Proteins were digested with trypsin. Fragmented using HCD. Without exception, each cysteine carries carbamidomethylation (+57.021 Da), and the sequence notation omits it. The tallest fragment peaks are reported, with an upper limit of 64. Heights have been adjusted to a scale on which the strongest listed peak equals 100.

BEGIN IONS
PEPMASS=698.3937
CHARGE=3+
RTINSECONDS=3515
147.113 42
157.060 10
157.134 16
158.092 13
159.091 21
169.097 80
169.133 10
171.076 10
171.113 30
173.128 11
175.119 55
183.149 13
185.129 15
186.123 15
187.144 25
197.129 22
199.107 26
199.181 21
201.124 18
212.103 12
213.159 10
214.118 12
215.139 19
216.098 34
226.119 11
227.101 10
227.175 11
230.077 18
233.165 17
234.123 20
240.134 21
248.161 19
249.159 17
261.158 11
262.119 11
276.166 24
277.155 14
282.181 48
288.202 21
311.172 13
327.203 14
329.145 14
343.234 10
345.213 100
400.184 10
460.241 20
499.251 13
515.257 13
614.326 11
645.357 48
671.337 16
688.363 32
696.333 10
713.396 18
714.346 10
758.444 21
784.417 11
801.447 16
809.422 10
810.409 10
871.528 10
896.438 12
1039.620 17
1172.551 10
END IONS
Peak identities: -
Best hit: unassigned
Measured neutral mass: 2092.159 Da